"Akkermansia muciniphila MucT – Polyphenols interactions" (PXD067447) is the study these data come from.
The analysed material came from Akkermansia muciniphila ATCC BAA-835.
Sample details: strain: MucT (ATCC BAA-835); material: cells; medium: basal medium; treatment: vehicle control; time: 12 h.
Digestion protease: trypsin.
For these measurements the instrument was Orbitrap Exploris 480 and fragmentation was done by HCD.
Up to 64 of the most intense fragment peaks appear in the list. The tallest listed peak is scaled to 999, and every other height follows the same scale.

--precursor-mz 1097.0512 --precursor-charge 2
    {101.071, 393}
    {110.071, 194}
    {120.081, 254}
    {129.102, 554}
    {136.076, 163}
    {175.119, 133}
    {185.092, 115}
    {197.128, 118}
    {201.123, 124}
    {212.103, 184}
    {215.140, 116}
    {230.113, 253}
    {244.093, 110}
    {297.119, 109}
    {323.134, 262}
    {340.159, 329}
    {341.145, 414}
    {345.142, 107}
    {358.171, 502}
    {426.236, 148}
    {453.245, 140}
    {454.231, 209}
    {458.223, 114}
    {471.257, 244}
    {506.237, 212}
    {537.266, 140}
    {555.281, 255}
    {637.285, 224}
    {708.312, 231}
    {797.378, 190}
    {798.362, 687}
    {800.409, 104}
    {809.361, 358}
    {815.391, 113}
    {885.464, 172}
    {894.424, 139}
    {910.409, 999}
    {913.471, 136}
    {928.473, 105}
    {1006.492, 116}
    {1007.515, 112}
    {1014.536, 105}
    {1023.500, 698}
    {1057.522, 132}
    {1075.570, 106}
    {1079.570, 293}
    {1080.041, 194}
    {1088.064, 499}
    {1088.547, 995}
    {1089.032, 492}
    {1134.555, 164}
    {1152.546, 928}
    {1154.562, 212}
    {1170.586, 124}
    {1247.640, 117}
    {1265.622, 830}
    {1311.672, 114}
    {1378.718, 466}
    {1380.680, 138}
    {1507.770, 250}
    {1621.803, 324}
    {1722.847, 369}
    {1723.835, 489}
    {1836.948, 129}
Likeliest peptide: QTQITNELLEITTAMRAME
Confidence in the match: secure
Not ruled out: none found
Mods: none | Molecular formula: C91H157N25O33S2 | Calculated mass: 2192.0817 Da | Source protein: ATP synthase gamma chain (atpG, B2UNX5) | Residues: 272-290 | Organism: Akkermansia muciniphila | Measured neutral mass: 2192.088 Da | Order taken from the database: Q1-T2, R16-E19
Peak identities: 506.237 y4, 637.285 y5, 708.312 y6, 809.361 y7, 910.409 y8, 1023.500 y9, 1152.546 y10, 1265.622 y11, 1378.718 y12, 1507.770 y13, 1621.803 y14, 1722.847 y15, 230.113 b2, 358.171 b3, 471.257 b4, 815.391 b7, 928.473 b8, 1170.586 b10, 212.103 b2-H2O, 340.159 b3-H2O, 341.145 b3-NH3, 453.245 b4-H2O, 454.231 b4-NH3, 555.281 b5-NH3, 797.378 b7-H2O, 798.362 b7-NH3, 913.471 b16-H2O 2+, 1014.536 b18-H2O 2+, 101.071 a1, 1088.064 p-H2O 2+, 1088.547 p-NH3 2+, 197.128 int(IT-H2O), 215.140 int(IT), 244.093 int(NE), 345.142 int(TNE), 458.223 int(ITNE)